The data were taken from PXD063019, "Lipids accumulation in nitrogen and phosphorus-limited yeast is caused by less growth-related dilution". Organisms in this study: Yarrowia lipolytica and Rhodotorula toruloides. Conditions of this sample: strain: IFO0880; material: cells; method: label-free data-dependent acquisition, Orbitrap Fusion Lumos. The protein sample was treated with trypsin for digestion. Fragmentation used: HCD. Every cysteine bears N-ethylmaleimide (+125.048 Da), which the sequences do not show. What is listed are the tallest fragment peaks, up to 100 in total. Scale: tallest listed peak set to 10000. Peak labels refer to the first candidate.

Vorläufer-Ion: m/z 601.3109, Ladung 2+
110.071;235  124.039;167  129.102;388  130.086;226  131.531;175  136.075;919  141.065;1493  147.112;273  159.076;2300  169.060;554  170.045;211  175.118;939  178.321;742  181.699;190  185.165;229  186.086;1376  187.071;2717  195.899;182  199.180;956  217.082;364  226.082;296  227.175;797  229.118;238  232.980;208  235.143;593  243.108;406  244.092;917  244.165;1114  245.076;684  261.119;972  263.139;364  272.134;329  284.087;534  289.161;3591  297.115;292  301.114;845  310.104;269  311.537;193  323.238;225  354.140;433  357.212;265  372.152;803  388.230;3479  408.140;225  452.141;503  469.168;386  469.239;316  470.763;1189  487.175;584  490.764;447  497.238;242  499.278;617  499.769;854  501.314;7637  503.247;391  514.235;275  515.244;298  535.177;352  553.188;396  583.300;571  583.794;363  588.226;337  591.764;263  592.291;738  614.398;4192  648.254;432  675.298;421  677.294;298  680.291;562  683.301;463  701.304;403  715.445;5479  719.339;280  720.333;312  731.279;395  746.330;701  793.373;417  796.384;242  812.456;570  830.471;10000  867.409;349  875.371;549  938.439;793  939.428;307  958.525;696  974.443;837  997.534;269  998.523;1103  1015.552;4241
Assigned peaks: y1 = 175.12 | y2 = 289.16 | y3 = 388.23 | y4 = 501.31 | y5 = 614.40 | y6 = 715.45 | y7 = 830.47 | y8 = 958.53 | y9 = 1015.55 | b2 = 187.07 | b3 = 244.09 | b4 = 372.15 | b5 = 487.18 | b6 = 588.23 | b7 = 701.30 | y2-NH3 = 272.13 | y7-H2O = 812.46 | y8-H2O²⁺ = 470.76 | y9-H2O = 997.53 | y9-NH3 = 998.52 | y9-H2O²⁺ = 499.28 | y9-NH3²⁺ = 499.77 | b2-H2O = 169.06 | b3-H2O = 226.08 | b4-H2O = 354.14 | b5-H2O = 469.17 | b7-H2O = 683.30 | b8-H2O = 796.38 | a2 = 159.08 | int GQ = 186.09 | int IL-CO = 199.18 | int DT = 217.08 | int IL = 227.18 | int GQD = 301.11
Best hit: GEGQDTILVNR
Confidence: 99%
Formula: C49H84N16O19
Error: -2.2 ppm
Explained intensity: 72%
Bond coverage: 9 of 10
Precursor neutral mass: 1200.607 Da
Residues the ladder does not order: G1-E2